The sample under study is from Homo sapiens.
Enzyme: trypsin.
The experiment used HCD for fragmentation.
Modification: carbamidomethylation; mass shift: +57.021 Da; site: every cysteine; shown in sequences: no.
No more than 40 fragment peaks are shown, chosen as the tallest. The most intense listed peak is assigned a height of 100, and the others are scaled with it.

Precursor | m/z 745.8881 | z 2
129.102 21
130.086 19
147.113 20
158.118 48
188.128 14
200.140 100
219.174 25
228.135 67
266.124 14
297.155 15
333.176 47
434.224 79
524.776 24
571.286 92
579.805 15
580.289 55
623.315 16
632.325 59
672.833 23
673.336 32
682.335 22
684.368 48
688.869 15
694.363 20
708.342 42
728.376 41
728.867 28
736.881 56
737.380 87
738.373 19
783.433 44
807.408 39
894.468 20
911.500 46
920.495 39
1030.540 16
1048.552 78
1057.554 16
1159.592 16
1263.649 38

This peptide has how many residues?
The peptide has 13 residues.

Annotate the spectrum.
147.113	y1 +K
333.176	y3 +GE
434.224	y4 +T
571.286	y5 +H
684.368	y6 +I
783.433	y7 +V
911.500	y8 +Q
1048.552	y9 +H
524.776	y9 2+
1263.649	y11 +SQ
632.325	y11 2+
688.869	y12 2+ +L
228.135	b2 +NL
580.289	b5 +SQH
708.342	b6 +Q
807.408	b7 +V
920.495	b8 +I
1057.554	b9 +H
579.805	b10 2+ +T
672.833	b12 2+ +GE
129.102	y1-H2O
130.086	y1-NH3
894.468	y8-NH3
1030.540	y9-H2O
1159.592	y10-NH3
623.315	y11-H2O 2+
297.155	b3-H2O
200.140	a2
736.881	precursor-H2O 2+
737.380	precursor-NH3 2+
266.124	int(QH)
673.336	b12 2+ iso1

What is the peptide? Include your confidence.
NLSQHQVIHTGEK
Conf.: high
Other candidates: none close

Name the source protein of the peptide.
Zinc finger protein 689 (ZNF689, Q96CS4), residues 219 to 231.

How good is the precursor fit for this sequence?
Theoretical m/z 745.8891; mass error -1.4 ppm.

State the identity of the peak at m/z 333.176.
mz=333.176; ion=y3; description=the last 3 residues (GEK), charge 1+

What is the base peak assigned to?
m/z 200.140 is assigned as a2, that is, the first 2 residues (NL), charge 1+, minus CO.